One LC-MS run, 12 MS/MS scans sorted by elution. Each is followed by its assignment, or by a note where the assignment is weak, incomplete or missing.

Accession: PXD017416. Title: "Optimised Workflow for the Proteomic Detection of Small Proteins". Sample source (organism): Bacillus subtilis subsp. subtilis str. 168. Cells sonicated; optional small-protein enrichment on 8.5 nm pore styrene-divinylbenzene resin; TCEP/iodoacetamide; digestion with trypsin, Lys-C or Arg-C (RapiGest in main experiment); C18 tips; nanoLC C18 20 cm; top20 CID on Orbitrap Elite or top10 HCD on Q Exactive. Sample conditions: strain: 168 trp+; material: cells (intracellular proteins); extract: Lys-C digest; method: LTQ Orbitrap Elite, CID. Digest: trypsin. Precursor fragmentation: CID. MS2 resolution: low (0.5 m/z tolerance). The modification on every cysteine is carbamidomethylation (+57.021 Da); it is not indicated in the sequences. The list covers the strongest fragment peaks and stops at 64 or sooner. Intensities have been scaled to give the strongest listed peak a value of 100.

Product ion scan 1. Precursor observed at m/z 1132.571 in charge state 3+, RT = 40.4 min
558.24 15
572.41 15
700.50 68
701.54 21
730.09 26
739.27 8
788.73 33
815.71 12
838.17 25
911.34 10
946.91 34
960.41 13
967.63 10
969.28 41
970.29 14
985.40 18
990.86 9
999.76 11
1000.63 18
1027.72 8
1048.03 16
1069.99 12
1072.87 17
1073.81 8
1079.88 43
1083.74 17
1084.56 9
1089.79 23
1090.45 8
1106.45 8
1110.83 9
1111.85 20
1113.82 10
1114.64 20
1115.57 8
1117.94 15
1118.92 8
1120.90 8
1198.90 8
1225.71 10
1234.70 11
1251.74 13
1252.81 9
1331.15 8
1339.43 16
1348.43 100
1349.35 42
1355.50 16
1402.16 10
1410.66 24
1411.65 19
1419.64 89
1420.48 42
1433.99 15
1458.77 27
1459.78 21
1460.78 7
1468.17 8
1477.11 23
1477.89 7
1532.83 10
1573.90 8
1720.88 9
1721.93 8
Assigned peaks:
y6	700.50
y7 +D	815.71
y9 +AL	999.76
y13	1458.77
y14 +D	1573.90
y15 +F	1720.88
y20^2	1072.87
y26^2	1419.64
y26^3	946.91
y27^2 +N[+0.9840]	1477.11
y28^3 +Q	1027.72
y30^3 +GV	1079.88
b6	558.24
b10	985.40
b12 +HE	1251.74
b15^2 +GPA	739.27
b16^2 +V	788.73
b17^2 +V	838.17
b19^2 +FD	969.28
b23^2	1198.90
b26^2 +ALD	1348.43
b31^3	1083.74
y13^2 or b15-18^2	730.09
y6 13C	701.54
b12 13C	1252.81
y13 13C	1459.78
y15 13C	1721.93
Peptide: TGGVQN[+0.9840]GITRHEGPAVVFDSQDEALDGIINRK via the M+1 peak [80%]; alternatively TGGVQ[+0.9840]N[+0.9840]GITRHEGPAVVFDSQDEALDGIINRK [5%]
Organism: Bacillus subtilis

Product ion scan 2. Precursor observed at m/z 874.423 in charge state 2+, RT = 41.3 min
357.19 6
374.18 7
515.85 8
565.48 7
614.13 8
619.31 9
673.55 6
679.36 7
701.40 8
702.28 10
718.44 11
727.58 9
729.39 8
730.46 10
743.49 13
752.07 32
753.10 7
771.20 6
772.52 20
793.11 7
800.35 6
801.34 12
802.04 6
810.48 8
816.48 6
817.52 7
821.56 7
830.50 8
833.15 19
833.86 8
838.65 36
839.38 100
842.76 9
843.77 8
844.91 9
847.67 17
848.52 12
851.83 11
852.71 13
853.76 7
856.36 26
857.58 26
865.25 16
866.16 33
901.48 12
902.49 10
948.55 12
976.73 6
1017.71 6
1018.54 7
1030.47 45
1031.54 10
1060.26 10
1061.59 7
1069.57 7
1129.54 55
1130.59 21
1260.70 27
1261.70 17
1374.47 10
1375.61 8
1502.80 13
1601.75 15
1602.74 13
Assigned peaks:
y3 +QVK	374.18
y5 +MN	619.31
y6 +V	718.44
y7 +E	847.67
b6	772.52
b7 +E	901.48
b8 +E	1030.47
b9 +V	1129.54
b9^2	565.48
b10 +M	1260.70
b12 +NQ	1502.80
b12^2	752.07
b13 +V	1601.75
y3-17	357.19
y7-17	830.50
y7 13C	848.52
b8 13C	1031.54
b9 13C	1130.59
b10 13C	1261.70
b13 13C	1602.74
Peptide: [+26.0157]-RQENFAEEVMNQVK [55%]

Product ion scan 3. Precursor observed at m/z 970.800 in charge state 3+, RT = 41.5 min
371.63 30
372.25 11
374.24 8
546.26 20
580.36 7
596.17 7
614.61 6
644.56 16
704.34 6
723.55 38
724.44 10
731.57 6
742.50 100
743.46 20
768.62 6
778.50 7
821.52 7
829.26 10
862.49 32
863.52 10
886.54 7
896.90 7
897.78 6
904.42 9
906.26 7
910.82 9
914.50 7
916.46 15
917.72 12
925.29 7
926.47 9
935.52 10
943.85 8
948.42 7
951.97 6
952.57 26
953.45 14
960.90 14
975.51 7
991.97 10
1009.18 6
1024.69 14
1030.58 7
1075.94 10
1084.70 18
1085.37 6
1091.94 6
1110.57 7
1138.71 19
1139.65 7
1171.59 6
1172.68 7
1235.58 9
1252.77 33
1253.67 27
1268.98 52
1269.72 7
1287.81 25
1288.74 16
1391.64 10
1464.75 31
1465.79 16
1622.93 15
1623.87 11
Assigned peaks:
y6	742.50
y8 +GD	914.50
y11 +PFE	1287.81
y11^2	644.56
y13^2 +GT	723.55
y16^2 +NPD	886.54
y18^2 +IY	1024.69
b7	862.49
b8 +I	975.51
b9 +Y	1138.71
b10 +N	1252.77
b12 +PD	1464.75
b14 +GT	1622.93
b19^2	1084.70
b22^2 +PRN[+0.9840]	1268.98
y10-18	1172.68
y11-18	1269.72
b16-18^2	925.29
y3 or b6^2	374.24
y6 13C	743.46
b7 13C	863.52
b9 13C	1139.65
b10 13C	1253.67
y11 13C	1288.74
b12 13C	1465.79
b14 13C	1623.87
Peptide: VARFICDIYNPDGTPFEGDPRN[+0.9840]NLK via the M+1 peak [85%]
Modifications: deamidation on N22
Calculated mass: 2908.3814 Da
Matched intensity: 60%
Bond coverage: 9 of 24
Organism: Bacillus subtilis

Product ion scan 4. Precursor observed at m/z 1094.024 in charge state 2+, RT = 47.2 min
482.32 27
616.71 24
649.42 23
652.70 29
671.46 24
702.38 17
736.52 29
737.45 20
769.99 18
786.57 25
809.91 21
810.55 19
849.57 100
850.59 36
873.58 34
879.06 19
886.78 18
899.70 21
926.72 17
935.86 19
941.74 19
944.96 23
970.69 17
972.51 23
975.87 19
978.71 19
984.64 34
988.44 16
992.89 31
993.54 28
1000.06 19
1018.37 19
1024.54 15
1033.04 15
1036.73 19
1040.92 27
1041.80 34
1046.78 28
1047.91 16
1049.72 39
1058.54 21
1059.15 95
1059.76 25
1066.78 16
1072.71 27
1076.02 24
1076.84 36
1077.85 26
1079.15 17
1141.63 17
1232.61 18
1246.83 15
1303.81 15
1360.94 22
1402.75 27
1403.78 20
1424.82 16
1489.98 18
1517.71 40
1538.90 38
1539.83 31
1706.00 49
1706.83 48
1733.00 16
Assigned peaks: no assignments
Peptide: none found

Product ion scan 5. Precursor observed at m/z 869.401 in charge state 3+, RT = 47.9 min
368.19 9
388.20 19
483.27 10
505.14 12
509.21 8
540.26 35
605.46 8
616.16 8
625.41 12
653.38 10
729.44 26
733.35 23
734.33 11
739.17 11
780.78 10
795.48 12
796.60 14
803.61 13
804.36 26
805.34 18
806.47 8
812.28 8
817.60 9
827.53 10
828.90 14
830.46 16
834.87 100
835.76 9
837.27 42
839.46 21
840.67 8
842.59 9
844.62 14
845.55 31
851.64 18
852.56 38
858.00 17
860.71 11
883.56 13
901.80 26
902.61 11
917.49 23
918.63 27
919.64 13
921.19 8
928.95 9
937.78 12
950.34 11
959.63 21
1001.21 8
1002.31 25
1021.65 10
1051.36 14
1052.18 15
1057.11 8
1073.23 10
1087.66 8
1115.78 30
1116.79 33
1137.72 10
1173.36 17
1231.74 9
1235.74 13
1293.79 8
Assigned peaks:
y4	505.14
y6 +EV	733.35
y7 +A	804.36
y14^2	795.48
y19^2	1087.66
b9	1116.79
b10 +D	1231.74
b14^2	845.55
b15^2 +L	901.80
b16^2 +A	937.78
b17^2 +E	1002.31
b18^2 +V	1051.36
b19^2 +Q	1115.78
b20^2 +N[+0.9840]	1173.36
b12-18^2	729.44
b8^2 or y9^2	509.21
y8 or y16^2	917.49
y6 13C	734.33
y7 13C	805.34
Peptide: WFVKPN[+0.9840]DEVDEDDVLAEVQN[+0.9840]DK [45%]; alternatively WFVKPN[+0.9840]DEVDEDDVLAEVQ[+0.9840]NDK [40%]
Organism: Bacillus subtilis

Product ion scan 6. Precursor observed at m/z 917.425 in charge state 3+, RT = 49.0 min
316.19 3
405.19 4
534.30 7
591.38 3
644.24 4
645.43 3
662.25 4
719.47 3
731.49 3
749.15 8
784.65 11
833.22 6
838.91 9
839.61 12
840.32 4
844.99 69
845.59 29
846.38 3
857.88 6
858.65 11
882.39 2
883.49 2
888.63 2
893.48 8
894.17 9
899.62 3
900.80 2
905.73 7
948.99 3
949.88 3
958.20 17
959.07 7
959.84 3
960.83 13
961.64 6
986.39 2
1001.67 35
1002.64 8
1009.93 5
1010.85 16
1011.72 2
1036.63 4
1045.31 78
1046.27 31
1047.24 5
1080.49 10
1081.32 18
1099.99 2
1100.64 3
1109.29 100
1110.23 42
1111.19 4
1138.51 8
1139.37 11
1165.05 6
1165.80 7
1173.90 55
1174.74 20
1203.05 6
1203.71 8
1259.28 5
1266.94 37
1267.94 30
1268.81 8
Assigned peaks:
y6	719.47
y13^2	784.65
y14^2 +F	857.88
y15^2 +A	893.48
y16^2 +E	958.20
y17^2 +S	1001.67
y18^2 +S	1045.31
y20^2 +GA	1109.29
y21^2 +E	1173.90
y22^2 +W	1266.94
y22^3	844.99
b3 +SMW	405.19
b4 +E	534.30
b6 +GA	662.25
y22-18^3	838.91
b6-18	644.24
b19^2 or y19^2	1080.49
Peptide: SMWEGASSEAFADQYEQ[+0.9840]LKPSFIK [55%]; alternatively SMWEGASSEAFADQ[+0.9840]YEQLKPSFIK [35%]
Organism: Bacillus subtilis

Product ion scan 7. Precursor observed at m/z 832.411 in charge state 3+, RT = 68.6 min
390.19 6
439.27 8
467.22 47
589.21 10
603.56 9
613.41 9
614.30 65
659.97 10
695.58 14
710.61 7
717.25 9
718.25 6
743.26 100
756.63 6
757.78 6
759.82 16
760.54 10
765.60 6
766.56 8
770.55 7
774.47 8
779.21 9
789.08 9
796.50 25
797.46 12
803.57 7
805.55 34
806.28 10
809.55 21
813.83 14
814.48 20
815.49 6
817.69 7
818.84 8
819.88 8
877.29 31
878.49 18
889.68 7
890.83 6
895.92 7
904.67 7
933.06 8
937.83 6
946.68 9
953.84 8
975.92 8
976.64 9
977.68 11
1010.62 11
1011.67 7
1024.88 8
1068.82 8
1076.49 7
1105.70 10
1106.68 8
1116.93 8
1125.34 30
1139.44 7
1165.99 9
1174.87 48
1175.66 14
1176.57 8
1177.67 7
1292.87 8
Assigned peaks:
y5	589.21
y6 +Q	717.25
y7 +C	877.29
y7^2	439.27
y8 +V	976.64
y9 +E	1105.70
b6	779.21
b6^2	390.19
b10^2	603.56
b11^2 +L	659.97
b13^2 +AE	759.82
b15^2 +VC	889.68
b18^2 +QDD	1068.82
b19^2 +I	1125.34
b20^2 +V	1174.87
y9 13C	1106.68
Peptide: MDFKQEVLDVLAEVCQDDIVK via the M+1 peak [90%]
Modifications: only the fixed ones
Calculated mass: 2493.2131 Da
Matched intensity: 26%
Bond coverage: 11 of 20
Organism: Bacillus subtilis

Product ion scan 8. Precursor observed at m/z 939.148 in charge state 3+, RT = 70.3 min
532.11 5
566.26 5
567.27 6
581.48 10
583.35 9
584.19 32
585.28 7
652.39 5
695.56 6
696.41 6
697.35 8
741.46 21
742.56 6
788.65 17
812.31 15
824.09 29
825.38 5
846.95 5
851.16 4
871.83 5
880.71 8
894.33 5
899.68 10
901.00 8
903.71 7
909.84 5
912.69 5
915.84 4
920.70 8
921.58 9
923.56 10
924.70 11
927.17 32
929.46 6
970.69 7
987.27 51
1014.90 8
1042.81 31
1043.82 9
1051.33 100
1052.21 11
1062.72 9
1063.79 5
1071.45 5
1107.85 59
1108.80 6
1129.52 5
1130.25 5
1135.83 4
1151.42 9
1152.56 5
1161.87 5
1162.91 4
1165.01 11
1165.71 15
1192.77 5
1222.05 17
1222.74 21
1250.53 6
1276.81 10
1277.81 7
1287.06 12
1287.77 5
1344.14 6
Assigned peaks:
y6	741.46
y8 +SA	899.68
y9 +Y	1062.72
y10 +V	1161.87
y11 +D	1276.81
y14^2 +GEI	788.65
y15^2 +A	824.09
y16^2 +I	880.71
y18^2 +VN	987.27
y19^2 +Q	1051.33
y20^2 +I	1107.85
y22^2 +ND	1222.05
y23^2 +E	1287.06
b21^2	1135.83
b5-18	583.35
b6-18	696.41
b6-17	697.35
b8-18	923.56
y10^2 or y16-18^3	581.48
y6 13C	742.56
y9 13C	1063.79
y10 13C	1162.91
Peptide: QNENDIQVNIAGEIDVYSAPVLREK via the M+1 peak [60%]; alternatively QNENDIQVN[+0.9840]IAGEIDVYSAPVLREK [15%]; alternatively QNENDIQ[+0.9840]VNIAGEIDVYSAPVLREK [10%]
Organism: Bacillus subtilis

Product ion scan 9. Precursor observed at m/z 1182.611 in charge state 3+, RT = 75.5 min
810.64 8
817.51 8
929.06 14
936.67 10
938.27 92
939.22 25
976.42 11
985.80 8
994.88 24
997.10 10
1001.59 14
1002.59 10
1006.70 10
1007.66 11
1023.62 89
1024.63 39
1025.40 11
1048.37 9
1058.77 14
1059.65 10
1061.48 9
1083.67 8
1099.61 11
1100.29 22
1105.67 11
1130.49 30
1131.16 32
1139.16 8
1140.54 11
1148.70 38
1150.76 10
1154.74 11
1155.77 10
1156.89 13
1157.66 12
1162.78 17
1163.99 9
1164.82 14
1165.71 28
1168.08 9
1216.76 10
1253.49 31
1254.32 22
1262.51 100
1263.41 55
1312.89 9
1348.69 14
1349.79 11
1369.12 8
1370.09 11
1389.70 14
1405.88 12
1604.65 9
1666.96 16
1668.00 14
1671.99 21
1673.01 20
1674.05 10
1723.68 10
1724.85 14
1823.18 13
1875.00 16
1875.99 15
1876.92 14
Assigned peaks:
y9	1001.59
y18	1875.00
y18^2	938.27
y19^2 +I	994.88
y24^2	1262.51
y26^2 +NV	1369.12
b8	810.64
b10 +NV	1023.62
b13 +PNN	1348.69
b16 +PII	1671.99
b22^2	1165.71
b26-18^2	1312.89
y22^2 or b22-18^2	1156.89
y12 or b12-18	1216.76
y9 13C	1002.59
b10 13C	1024.63
b13 13C	1349.79
b16 13C	1673.01
y18 13C	1875.99
Peptide: [+26.0157]-ITVSNGVLNVPNNPIIPFIEGDGTGPDIWNAASK [35%]

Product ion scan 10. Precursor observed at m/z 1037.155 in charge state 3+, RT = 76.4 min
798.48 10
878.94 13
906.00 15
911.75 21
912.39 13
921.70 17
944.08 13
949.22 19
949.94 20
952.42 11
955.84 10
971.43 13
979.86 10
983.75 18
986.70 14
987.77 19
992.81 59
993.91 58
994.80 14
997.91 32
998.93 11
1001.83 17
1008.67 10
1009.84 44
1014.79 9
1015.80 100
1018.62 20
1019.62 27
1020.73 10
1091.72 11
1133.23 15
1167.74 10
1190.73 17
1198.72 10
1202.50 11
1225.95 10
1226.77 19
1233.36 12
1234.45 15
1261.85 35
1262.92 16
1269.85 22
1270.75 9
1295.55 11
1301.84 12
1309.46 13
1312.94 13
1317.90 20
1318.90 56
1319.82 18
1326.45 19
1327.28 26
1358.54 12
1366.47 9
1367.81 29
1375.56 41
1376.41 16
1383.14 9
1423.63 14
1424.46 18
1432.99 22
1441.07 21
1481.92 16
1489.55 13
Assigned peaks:
y18^2	983.75
y21^2 +VEA	1133.23
y22^2 +D	1190.73
y24^2 +AA	1261.85
y25^2 +N	1318.90
y26^2 +L	1375.56
y27^2 +D	1432.99
b19^2	1009.84
b25^2	1317.90
b28^3 +VIE	992.81
b27^2 or y27-18^2	1423.63
Peptide: M[+15.9949]PDLNAADVEAAMRMVEGTARSMGIVIED via the M+1 peak [60%]; alternatively M[+15.9949]PDLN[+0.9840]AADVEAAMRMVEGTARSMGIVIED [25%]
Organism: Bacillus subtilis

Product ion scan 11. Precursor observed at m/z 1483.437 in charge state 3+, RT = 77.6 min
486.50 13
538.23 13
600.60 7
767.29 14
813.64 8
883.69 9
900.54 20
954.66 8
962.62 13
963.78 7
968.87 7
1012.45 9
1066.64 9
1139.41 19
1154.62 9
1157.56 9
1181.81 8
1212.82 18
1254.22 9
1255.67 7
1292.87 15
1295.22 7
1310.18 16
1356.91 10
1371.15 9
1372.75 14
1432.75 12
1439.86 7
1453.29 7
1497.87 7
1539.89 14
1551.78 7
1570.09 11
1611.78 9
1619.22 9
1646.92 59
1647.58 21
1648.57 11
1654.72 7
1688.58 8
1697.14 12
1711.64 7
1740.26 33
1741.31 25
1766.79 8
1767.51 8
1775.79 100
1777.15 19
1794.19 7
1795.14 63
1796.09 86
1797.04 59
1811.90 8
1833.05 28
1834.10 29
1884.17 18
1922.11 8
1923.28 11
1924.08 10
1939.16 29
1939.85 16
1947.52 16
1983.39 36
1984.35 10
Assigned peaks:
y9	1012.45
y11 +SL	1212.82
y14 +VQ[+0.9840]E	1570.09
y16 +PE	1796.09
y17^2 +K	962.62
y23^2	1310.18
y29^2	1646.92
y31^2 +SV	1740.26
y32^2 +A	1775.79
y34^3 +TN	1255.67
y35^2 +Q	1947.52
b29^2	1619.22
y14-18	1551.78
b5-18	538.23
b7-18	767.29
b17-18	1811.90
b11-17 or y20^2	1139.41
y16 13C	1797.04
Peptide: PETIDQTNASVSQSQQDLIDQLLKPEVQ[+0.9840]ESLTVLVDQLPK [75%]

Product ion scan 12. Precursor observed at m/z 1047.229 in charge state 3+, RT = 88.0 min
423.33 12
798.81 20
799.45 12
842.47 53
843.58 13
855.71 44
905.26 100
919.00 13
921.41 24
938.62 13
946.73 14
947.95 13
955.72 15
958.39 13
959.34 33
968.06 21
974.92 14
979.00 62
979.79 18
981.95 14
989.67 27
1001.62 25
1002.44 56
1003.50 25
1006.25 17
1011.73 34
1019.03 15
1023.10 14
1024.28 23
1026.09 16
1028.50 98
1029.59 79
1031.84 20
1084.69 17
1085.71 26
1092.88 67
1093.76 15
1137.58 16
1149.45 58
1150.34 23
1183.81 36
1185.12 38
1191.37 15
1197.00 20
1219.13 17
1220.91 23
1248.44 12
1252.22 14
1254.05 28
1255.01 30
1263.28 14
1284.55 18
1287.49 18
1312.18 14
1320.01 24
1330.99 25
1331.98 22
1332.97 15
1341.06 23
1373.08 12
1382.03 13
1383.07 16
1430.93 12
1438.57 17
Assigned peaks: no assignments
Peptide: unidentified